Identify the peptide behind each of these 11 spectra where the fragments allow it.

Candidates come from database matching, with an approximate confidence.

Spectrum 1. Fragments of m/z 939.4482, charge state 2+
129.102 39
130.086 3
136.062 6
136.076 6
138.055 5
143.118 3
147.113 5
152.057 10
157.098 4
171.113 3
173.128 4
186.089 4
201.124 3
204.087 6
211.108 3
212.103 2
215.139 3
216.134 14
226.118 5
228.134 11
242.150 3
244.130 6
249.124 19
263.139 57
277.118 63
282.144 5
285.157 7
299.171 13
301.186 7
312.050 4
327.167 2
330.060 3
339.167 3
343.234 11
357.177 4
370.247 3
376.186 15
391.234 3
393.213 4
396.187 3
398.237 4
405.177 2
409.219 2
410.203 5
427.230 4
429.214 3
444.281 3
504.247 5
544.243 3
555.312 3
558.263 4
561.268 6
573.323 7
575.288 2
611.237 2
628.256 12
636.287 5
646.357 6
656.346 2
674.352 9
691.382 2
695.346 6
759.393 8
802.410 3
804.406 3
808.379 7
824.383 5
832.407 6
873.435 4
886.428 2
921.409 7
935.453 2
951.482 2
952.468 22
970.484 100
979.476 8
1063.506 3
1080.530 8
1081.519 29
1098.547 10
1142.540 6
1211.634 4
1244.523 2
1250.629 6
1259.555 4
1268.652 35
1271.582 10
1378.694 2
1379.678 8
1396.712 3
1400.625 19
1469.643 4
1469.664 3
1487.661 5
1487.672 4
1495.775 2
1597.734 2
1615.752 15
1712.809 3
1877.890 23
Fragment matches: y2 at 263.139; a2 at 129.102; p at 1877.890; b12 at 1400.625; b14 at 1615.752; a3 at 216.134; b11 at 1271.582; b9 at 979.476; b14++ at 808.379; imm. Y at 136.076; b3 at 244.130; b10 at 1142.540; b7 at 695.346; b8 at 832.407; b3-H2O at 226.118; b13 at 1487.661; b2 at 157.098; b13-H2O at 1469.643; y3 at 391.234; b15 at 1712.809; b14-H2O at 1597.734; a9 at 951.482
Leading candidate: GVSLSNHHFYEESKPF [high, 99%]

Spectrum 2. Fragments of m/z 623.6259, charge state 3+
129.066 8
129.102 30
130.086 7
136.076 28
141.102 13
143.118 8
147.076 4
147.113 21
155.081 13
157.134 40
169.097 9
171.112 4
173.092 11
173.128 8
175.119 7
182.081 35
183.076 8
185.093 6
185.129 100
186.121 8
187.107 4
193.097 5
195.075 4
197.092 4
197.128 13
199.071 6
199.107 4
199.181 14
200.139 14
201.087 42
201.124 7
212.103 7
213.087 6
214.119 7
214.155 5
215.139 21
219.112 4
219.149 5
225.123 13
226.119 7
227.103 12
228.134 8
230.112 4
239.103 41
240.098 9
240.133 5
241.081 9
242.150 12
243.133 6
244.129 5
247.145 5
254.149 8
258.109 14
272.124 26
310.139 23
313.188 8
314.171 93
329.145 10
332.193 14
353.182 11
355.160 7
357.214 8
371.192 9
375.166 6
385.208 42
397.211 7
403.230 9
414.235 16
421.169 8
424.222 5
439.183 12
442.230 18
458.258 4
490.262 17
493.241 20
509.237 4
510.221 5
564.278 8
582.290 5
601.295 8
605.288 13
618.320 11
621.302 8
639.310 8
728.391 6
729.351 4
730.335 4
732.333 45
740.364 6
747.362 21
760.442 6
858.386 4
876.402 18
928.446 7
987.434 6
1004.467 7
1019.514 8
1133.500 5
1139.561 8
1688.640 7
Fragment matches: y1-H2O at 129.102; a2 at 215.139; y7 at 747.362; y1 at 147.113; b6-H2O at 493.241; y8 at 876.402; y5 at 490.262; y3 at 332.193; b2-H2O at 225.123; y6 at 618.320; y4 at 403.230; b8-H2O at 621.302; b7-H2O at 564.278; b8 at 639.310; y6-NH3 at 601.295; y1-NH3 at 130.086; y9 at 1004.467; y9-NH3 at 987.434; b2 at 243.133; b7 at 582.290; y10 at 1133.500; y8-H2O at 858.386; y7-H2O at 729.351; y7-NH3 at 730.335
Leading candidate: ELGGPGAGPEQEEQSAGQK [high, 99%]

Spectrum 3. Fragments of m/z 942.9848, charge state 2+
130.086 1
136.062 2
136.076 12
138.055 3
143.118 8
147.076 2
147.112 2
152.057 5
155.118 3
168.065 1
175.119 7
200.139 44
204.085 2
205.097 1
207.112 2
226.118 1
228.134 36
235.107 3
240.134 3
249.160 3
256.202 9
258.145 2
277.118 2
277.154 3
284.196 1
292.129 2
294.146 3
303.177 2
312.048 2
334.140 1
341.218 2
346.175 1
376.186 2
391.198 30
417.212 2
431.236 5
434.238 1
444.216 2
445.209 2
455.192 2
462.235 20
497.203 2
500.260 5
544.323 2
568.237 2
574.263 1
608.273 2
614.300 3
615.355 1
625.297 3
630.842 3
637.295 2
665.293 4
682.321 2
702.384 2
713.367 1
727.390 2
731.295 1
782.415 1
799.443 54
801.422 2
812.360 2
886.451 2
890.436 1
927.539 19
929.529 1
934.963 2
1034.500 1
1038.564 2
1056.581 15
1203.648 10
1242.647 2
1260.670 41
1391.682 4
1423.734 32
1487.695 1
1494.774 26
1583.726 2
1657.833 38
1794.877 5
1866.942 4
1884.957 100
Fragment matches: p at 1884.957; y7 at 799.443; a2 at 200.139; y11 at 1260.670; y14 at 1657.833; b2 at 228.134; y12 at 1423.734; b3 at 391.198; y13 at 1494.774; b4 at 462.235; y8 at 927.539; y9 at 1056.581; imm. Y at 136.076; y10 at 1203.648; y1 at 175.119; y3 at 431.236; IY-CO internal at 249.160; EK-H2O internal at 240.134; y11++ at 630.842; b5 at 625.297; YA internal at 235.107; IY internal at 277.154; y2 at 303.177; YGFE internal at 497.203; YA-CO internal at 207.112; EK internal at 258.145; y4 at 544.323; y6 at 702.384; y9-H2O at 1038.564; YAYG internal at 455.192; FE internal at 277.118; b6 at 682.321; AYG internal at 292.129; y7-NH3 at 782.415; a4 at 434.238; GF internal at 205.097; y5 at 615.355; GFE internal at 334.140
Leading candidate: [+57.0215]-GIYAYGFEKPSAIQQR [low, 50%]

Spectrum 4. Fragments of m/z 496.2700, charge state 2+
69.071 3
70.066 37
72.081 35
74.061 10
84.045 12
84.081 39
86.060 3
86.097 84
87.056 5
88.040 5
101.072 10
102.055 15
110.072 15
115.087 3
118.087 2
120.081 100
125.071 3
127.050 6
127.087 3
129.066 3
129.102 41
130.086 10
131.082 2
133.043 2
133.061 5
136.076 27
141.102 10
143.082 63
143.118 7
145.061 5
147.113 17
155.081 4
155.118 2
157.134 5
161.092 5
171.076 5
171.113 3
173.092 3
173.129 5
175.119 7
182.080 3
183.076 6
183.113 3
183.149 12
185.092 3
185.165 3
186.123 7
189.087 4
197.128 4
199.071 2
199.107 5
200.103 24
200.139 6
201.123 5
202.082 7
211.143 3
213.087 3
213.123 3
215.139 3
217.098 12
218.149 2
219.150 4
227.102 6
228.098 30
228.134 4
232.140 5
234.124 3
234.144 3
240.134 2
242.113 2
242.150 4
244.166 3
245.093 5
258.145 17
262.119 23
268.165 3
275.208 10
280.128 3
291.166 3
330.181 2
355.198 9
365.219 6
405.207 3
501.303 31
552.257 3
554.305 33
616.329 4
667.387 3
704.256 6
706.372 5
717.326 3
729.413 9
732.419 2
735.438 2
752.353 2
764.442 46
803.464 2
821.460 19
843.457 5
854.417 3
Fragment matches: imm. F at 120.081; imm. L/I at 86.097; y1-H2O at 129.102; imm. K-NH3 at 84.081; imm. P at 70.066; y4 at 501.303; b2 at 262.119; y1 at 147.113; imm. E at 102.055; imm. E-H2O at 84.045; y2 at 275.208; y1-NH3 at 130.086; PEK internal at 355.198; y6 at 729.413; imm. N at 87.056; y7 at 843.457; imm. D at 88.040; b2-NH3 at 245.093; y4-H2O++ at 242.150; y5 at 616.329; a2 at 234.124
Leading candidate: FNLDPEKK picked at isotope +1 [fairly high, 85%]

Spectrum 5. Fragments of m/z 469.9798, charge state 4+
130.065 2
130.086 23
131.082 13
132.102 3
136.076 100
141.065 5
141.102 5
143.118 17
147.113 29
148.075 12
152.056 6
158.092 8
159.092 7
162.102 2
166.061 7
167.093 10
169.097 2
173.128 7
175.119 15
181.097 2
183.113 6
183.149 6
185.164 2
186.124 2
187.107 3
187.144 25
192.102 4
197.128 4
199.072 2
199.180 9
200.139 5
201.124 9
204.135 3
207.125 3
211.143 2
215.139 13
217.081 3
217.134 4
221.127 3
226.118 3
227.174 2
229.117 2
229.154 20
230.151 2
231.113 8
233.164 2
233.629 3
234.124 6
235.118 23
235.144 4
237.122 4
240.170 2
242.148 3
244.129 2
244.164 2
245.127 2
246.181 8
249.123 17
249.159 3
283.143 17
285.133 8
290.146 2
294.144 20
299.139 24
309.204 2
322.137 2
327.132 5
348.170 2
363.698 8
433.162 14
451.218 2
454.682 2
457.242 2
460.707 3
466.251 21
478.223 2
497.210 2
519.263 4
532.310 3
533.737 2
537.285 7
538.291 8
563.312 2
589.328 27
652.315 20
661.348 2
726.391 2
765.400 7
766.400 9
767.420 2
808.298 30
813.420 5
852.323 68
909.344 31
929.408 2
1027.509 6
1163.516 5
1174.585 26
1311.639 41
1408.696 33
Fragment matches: imm. Y at 136.076; y12 at 1311.639; y13 at 1408.696; y1 at 147.113; y6 at 589.328; y11 at 1174.585; y1-NH3 at 130.086; a2 at 294.144; y2-NH3 at 229.154; a1 at 131.082; y7++ at 363.698; y2 at 246.181; y10 at 1027.509; y8 at 813.420; y14+++ at 519.263; y5 at 532.310; b2 at 322.137; y7 at 726.391; b12+++ at 478.223
Leading candidate: [+57.0215]-TYFPHFDVSHGSAQVK [medium, 70%]

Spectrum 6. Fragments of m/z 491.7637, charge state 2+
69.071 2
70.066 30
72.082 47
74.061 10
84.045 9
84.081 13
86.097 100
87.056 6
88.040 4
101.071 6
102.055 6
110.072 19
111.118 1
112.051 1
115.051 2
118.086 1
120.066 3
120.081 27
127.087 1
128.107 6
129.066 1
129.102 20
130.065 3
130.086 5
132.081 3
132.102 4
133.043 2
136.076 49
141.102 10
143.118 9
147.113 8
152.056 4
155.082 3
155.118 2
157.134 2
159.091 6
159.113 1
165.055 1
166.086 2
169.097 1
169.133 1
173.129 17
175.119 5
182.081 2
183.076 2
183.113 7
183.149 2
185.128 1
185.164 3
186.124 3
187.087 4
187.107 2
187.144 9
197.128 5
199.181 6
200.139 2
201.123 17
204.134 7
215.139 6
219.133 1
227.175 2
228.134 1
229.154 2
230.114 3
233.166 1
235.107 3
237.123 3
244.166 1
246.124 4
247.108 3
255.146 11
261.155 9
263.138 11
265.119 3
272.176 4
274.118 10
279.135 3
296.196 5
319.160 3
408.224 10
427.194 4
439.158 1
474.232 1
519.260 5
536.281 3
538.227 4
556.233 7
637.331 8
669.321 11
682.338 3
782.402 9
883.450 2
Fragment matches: imm. L/I at 86.097; imm. V at 72.082; imm. H at 110.072; b2 at 201.123; a2 at 173.129; y6 at 669.321; y2 at 255.146; imm. T at 74.061; y7 at 782.402; imm. E-H2O at 84.045; b2-H2O at 183.113; y5 at 556.233; imm. E at 102.055; b3-H2O at 296.196; y4 at 427.194; imm. D at 88.040; y5-H2O at 538.227; y8 at 883.450; y1 at 118.086; EGDH internal at 439.158
Leading candidate: VTLLEGDHV [fairly high, 95%]

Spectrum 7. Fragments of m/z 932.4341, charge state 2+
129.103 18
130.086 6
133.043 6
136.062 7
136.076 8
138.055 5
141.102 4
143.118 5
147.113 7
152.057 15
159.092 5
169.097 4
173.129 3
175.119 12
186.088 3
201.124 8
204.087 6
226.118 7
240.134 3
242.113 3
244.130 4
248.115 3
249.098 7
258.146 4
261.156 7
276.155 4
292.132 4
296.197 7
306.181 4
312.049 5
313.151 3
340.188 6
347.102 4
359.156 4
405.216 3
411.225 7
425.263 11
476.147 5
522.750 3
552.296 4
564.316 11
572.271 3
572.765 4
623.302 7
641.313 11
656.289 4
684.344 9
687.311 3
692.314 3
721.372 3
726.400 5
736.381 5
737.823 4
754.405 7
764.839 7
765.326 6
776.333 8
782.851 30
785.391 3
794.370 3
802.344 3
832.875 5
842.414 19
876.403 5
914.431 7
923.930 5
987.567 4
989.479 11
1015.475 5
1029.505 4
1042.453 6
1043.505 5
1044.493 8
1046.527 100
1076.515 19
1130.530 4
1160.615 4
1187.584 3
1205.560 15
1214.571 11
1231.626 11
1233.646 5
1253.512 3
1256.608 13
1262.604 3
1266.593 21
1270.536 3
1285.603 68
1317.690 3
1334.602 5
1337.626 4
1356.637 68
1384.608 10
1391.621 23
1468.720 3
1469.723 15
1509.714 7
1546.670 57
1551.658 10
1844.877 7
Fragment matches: y8 at 1046.527; y11 at 1391.621; y1-H2O at 129.103; imm. Y at 136.076; b2-H2O at 226.118; y1 at 147.113; y1-NH3 at 130.086; y2-H2O at 258.146; b11++ at 656.289; b3 at 359.156; b2 at 244.130; y2 at 276.155; y4 at 552.296; y8-NH3 at 1029.505; b12++ at 737.823; y9-NH3 at 1130.530; y10 at 1262.604; b13++ at 794.370; y11-H2O++ at 687.311
Leading candidate: KDDLEDTDIHEYLEK picked at isotope +1 [high, 98%]

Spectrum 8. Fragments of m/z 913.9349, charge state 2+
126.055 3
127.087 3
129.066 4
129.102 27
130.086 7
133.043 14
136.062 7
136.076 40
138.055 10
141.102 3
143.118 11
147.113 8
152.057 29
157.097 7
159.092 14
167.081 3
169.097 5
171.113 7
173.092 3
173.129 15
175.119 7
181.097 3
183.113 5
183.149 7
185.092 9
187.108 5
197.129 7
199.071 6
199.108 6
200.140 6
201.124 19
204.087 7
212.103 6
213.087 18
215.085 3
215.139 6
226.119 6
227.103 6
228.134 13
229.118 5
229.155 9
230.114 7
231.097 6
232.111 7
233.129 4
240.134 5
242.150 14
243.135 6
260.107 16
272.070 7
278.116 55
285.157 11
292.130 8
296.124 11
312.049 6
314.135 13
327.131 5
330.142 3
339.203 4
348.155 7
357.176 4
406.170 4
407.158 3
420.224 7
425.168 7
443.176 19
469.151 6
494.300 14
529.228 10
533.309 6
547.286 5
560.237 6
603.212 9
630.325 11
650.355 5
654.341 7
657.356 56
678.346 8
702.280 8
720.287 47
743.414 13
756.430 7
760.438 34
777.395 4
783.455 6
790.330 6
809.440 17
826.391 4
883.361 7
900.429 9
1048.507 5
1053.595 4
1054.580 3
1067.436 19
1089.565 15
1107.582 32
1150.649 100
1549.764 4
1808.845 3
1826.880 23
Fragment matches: y2 at 278.116; y6 at 720.287; imm. Y at 136.076; b6 at 760.438; b9 at 1107.582; PDTE internal at 443.176; y9 at 1067.436; y2-H2O at 260.107; b9-H2O at 1089.565; imm. C(cam) at 133.043; b6-NH3 at 743.414; PDT internal at 314.135; PDT-H2O internal at 296.124; b5-NH3 at 630.325; PDTEC[+57.0215] internal at 603.212; y6-H2O at 702.280; PSY internal at 348.155; b3 at 420.224; y7 at 883.361; PSYPD internal at 560.237; b4 at 533.309; b13 at 1549.764; y3 at 407.158; PSY-H2O internal at 330.142
Leading candidate: KYQLNLPSYPDTEC[+57.0215]V [high, 99%]

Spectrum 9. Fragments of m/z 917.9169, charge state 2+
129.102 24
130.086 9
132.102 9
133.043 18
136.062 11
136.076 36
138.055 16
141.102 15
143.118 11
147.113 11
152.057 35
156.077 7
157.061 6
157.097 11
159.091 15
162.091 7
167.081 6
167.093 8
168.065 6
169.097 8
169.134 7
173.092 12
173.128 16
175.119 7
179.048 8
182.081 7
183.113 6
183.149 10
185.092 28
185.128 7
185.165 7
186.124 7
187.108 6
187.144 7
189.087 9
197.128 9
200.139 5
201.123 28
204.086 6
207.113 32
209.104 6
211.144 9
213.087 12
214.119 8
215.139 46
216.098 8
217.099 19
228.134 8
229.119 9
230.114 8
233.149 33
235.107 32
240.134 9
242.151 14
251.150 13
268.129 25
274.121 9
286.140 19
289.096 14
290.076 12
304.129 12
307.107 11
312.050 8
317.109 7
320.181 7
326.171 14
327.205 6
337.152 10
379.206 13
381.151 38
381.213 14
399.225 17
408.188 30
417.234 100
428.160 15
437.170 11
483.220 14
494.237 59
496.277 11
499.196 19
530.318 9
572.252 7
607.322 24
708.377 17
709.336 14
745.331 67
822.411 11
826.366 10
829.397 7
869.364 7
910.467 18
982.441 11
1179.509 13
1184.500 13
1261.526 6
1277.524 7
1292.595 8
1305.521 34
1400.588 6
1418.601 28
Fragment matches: y4 at 417.234; IDQH internal at 494.237; y2-H2O at 215.139; DQH internal at 381.151; b11 at 1305.521; y2 at 233.149; a2 at 207.113; b2 at 235.107; b12 at 1418.601; PST-H2O internal at 268.129; PST internal at 286.140; b2-H2O at 217.099; y8 at 910.467; imm. C(cam) at 133.043; y4-H2O at 399.225; QHI internal at 379.206; b3-H2O at 304.129; b4 at 437.170; y5 at 530.318; y1 at 132.102; a11 at 1277.524; y3 at 320.181; b12-H2O at 1400.588
Leading candidate: FSSDC[+57.0215]NTIDQHIPSTL [high, 99%]

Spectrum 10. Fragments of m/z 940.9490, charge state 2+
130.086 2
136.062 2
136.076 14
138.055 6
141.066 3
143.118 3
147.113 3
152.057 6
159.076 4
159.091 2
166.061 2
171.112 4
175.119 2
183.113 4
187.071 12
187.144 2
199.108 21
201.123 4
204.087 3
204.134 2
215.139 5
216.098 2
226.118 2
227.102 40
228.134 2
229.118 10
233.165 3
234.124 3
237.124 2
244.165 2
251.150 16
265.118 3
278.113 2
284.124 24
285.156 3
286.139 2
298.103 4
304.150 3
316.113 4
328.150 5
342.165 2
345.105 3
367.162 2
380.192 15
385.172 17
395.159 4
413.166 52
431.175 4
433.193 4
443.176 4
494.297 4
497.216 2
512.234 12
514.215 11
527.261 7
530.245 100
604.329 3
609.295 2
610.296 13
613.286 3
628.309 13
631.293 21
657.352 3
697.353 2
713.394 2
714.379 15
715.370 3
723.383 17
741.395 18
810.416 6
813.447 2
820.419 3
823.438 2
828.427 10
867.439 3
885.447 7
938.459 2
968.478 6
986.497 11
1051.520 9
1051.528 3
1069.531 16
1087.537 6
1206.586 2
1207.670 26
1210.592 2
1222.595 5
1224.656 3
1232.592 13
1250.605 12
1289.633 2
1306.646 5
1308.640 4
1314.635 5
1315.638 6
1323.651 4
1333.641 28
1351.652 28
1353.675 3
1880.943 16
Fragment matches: y5 at 530.245; PEGE internal at 413.166; PE internal at 227.102; b12 at 1351.652; b12-H2O at 1333.641; PEG internal at 284.124; y6 at 631.293; TP internal at 199.108; b6 at 741.395; b6-H2O at 723.383; TPEG internal at 385.172; b2 at 251.150; b10-H2O at 1069.531; b3 at 380.192; imm. Y at 136.076; b11-H2O at 1232.592; b5-H2O at 610.296; b5 at 628.309; y5-H2O at 512.234; EG internal at 187.071; b11 at 1250.605; b9 at 986.497; y2-H2O at 229.118; b7 at 828.427; b4 at 527.261; b8 at 885.447; b10 at 1087.537; b9-H2O at 968.478; b7-H2O at 810.416; TI internal at 215.139; TPE internal at 328.150; IS-H2O internal at 183.113; EGE-H2O internal at 298.103; IS internal at 201.123; y4 at 433.193; GT internal at 159.076; TP-CO internal at 171.112; a12 at 1323.651; EGE internal at 316.113; b8-H2O at 867.439; y3 at 304.150; TY internal at 265.118; y6-H2O at 613.286; GT-H2O internal at 141.066; a6 at 713.394; y3-H2O at 286.139; TY-CO internal at 237.124; TI-CO internal at 187.144
Leading candidate: LHEFTISGTTYTPEGEV [high, 99%]

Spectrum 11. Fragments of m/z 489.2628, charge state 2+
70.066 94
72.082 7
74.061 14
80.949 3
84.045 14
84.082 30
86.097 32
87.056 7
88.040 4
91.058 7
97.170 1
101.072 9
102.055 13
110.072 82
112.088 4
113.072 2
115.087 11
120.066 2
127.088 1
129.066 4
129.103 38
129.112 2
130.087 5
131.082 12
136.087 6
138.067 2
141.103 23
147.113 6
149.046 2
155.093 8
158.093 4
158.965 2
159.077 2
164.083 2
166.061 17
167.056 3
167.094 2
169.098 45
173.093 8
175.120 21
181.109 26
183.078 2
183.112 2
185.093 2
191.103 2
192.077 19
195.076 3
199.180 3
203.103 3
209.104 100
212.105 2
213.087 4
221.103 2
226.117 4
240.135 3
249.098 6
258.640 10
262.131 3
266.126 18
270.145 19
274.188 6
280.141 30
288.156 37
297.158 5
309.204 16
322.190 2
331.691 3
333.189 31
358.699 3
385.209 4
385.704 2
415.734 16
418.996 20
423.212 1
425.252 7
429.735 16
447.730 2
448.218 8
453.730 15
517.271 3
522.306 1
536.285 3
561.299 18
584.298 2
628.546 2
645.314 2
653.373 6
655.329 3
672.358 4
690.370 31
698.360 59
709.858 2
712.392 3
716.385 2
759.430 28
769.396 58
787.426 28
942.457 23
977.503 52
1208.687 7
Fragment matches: imm. P at 70.066; imm. H at 110.072; y3 at 288.156; b7 at 690.370; imm. K-NH3 at 84.082; b8 at 787.426; a8 at 759.430; y3-H2O at 270.145; b2 at 266.126; b9++ at 429.735; imm. T at 74.061; imm. Q-NH3 at 84.045; y1-H2O at 102.055; imm. Q at 101.072; y2-H2O at 173.093; QKPA internal at 425.252; b2-NH3 at 249.098; PAGA internal at 297.158; b7-H2O at 672.358; PAG internal at 226.117; b8-H2O++ at 385.209; APA internal at 240.135; y8 at 712.392; y1 at 120.066; y2 at 191.103; b8-NH3++ at 385.704; y7 at 584.298
Leading candidate: HQKPAGAPAT [fairly high, 95%]

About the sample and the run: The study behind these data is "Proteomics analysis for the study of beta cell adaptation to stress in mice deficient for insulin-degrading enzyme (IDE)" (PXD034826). Material from Mus musculus was analysed. Digestion enzyme: trypsin. The instrument used was timsTOF. Processing: isotope clusters collapsed and converted to charge 1; other peaks left as measured.